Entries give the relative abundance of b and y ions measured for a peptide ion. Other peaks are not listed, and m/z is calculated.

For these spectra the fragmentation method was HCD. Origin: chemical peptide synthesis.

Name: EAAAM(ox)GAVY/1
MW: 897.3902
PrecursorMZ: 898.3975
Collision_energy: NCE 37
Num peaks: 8
182.081 9 y1
201.087 52 b2
272.124 100 b3
281.150 9 y2
343.161 45 b4
490.197 7 b5
547.218 26 b6
618.255 9 b7

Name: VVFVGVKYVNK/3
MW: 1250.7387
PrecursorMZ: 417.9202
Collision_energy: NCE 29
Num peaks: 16
147.113 100 y1
199.144 17 b2
261.156 14 y2
326.195 2 y5^2
360.224 4 y3
404.240 23 y7^2
453.774 28 y8^2
523.287 16 y4
527.308 88 y9^2
576.842 34 y10^2
651.382 19 y5
750.451 5 y6
807.472 63 y7
892.529 2 b8
906.541 21 y8
1053.609 2 y9

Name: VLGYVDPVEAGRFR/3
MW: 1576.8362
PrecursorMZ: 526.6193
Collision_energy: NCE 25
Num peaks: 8
213.160 11 b2
270.181 2 b3
466.259 18 y8^2
523.773 5 y9^2
573.307 11 y10^2
654.838 6 y11^2
683.349 100 y12^2
739.891 13 y13^2

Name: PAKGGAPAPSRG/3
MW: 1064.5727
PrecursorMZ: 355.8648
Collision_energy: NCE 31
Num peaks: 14
169.097 10 b2
208.616 11 y4^2
241.640 3 b6^2
290.166 11 b7^2
292.661 6 y6^2
297.192 5 b3
319.172 10 y3
325.685 3 b8^2
411.235 6 b5
416.225 100 y4
482.272 23 b6
487.262 23 y5
584.315 11 y6
769.395 3 y9